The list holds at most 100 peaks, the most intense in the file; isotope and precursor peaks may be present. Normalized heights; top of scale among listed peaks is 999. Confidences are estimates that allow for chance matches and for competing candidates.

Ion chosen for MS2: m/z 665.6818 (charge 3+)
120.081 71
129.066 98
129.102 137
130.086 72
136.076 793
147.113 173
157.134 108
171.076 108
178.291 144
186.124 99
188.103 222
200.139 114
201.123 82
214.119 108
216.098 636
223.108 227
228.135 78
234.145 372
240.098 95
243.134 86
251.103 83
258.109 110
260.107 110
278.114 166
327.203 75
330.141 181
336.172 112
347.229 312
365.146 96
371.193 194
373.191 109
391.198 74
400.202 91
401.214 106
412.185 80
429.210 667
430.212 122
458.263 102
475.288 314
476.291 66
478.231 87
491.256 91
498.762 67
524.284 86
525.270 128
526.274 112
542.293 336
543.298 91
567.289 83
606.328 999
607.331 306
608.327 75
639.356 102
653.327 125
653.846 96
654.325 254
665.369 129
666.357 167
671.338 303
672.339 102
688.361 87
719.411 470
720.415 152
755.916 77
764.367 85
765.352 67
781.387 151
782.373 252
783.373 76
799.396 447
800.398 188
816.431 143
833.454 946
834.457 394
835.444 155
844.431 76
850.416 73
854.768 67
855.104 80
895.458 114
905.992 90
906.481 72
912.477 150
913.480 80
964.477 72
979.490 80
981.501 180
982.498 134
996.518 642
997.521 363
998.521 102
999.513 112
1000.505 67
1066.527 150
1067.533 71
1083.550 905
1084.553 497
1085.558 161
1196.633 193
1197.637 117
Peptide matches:
1. NTNVLEQLSYNIMQLSK	0.99
Mods: none; Chemical formula: C86H143N23O29S; Calculated mass: 1994.0143 Da; Mass error: +4.7 ppm; Share of listed intensity explained: 85%; Cleavages seen: 15 of 16; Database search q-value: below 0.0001; Neutral mass: 1994.024 Da; Residues the ladder does not order: N1-T2
Peak annotations: 147.113 y1 +K; 234.145 y2 +S; 347.229 y3 +L; 475.288 y4 +Q; 606.328 y5 +M; 719.411 y6 +I; 833.454 y7 +N; 996.518 y8 +Y; 498.762 y8^2; 1083.550 y9 +S; 1196.633 y10 +L; 216.098 b2 +NT; 330.141 b3 +N; 429.210 b4 +V; 542.293 b5 +L; 671.338 b6 +E; 799.396 b7 +Q; 912.477 b8 +L; 999.513 b9 +S; 129.102 y1-H2O; 130.086 y1-NH3; 458.263 y4-NH3; 816.431 y7-NH3; 979.490 y8-NH3; 1066.527 y9-NH3; 653.846 y11-H2O^2; 412.185 b4-NH3; 524.284 b5-H2O; 525.270 b5-NH3; 653.327 b6-H2O; 781.387 b7-H2O; 782.373 b7-NH3; 895.458 b8-NH3; 981.501 b9-H2O; 188.103 a2; 401.214 a4; 186.124 internal-NV-CO; 200.139 internal-NI-CO; 201.123 internal-LS; 214.119 internal-NV; 223.108 internal-SY-CO; 228.135 internal-NI; 240.098 internal-EQ-H2O; 243.134 internal-LE; 251.103 internal-SY; 258.109 internal-EQ; 260.107 internal-MQ; 278.114 internal-YN; 327.203 internal-NVL; 365.146 internal-SYN; 371.193 internal-LEQ; 373.191 internal-IMQ; 391.198 internal-YNI; 478.231 internal-LSYN; 136.076 imm(Y); 430.212 b4 13C; 476.291 y4 13C; 543.298 b5 13C; 607.331 y5 13C; 672.339 b6 13C; 720.415 y6 13C; 783.373 b7-NH3 13C; 800.398 b7 13C; 834.457 y7 13C; 913.480 b8 13C; 982.498 b9-H2O 13C; 997.521 y8 13C; 998.521 y8 13C2; 1067.533 y9-NH3 13C; 1084.553 y9 13C; 1085.558 y9 13C2; 1197.637 y10 13C

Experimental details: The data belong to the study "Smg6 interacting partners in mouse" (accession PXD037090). Species sampled: Mus musculus. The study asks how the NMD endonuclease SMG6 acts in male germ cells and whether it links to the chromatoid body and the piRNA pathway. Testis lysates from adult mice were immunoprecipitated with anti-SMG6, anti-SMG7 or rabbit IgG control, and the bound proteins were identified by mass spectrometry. The sample: material: chromatoid body from testis; genotype: control (Smg6 floxed, Ngn3-Cre negative); extract: DDX4 immunoprecipitation (chromatoid body isolation). Digestion enzyme: trypsin. The instrument was LTQ Orbitrap Elite, and the fragmentation method was HCD.